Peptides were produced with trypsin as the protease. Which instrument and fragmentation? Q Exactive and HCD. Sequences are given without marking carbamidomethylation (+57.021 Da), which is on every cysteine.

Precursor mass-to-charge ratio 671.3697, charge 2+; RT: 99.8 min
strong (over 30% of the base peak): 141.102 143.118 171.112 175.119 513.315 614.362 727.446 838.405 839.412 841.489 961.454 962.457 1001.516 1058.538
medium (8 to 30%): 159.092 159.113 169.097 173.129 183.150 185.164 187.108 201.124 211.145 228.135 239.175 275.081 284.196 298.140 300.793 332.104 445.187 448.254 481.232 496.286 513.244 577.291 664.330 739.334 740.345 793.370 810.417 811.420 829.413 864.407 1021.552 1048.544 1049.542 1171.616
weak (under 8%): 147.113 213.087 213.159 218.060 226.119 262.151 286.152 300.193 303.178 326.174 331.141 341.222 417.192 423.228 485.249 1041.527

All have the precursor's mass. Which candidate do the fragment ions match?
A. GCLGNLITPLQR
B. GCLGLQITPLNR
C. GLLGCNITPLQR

C; GLLGCNITPLQR. The counts of b and y ions that match are 8 for A, 4 for B and 13 for C.

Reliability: 99%
Interpreted peaks: 614.362 y_5; 1058.538 y_9; 513.315 y_4; 841.489 y_7; 175.119 y_1; 171.112 b_2; 727.446 y_6; 1001.516 y_8; 143.118 a_2; 183.150 int PL-28; 811.420 b_8-18; 1171.616 y_10; 211.145 int PL; 284.196 b_3; 445.187 int LGCN; 332.104 int GCN; 496.286 y_4-17; 829.413 b_8; 1021.552 b_10-18; 228.135 int NI; 275.081 int CN; 218.060 int GC; 303.178 y_2; 331.141 int LGC; 1041.527 y_9-17; 341.222 b_4; 286.152 y_2-17
Probably co-isolated: LFDHPEVPIPAESESVSR, charge 3, m/z 670.33; its peaks: 262.151 y_2; 448.254 y_4; 513.244 b_4; 577.291 y_5; 793.370 y_7; 838.405 b_7; 864.407 y_8; 961.454 y_9; 1048.544 b_9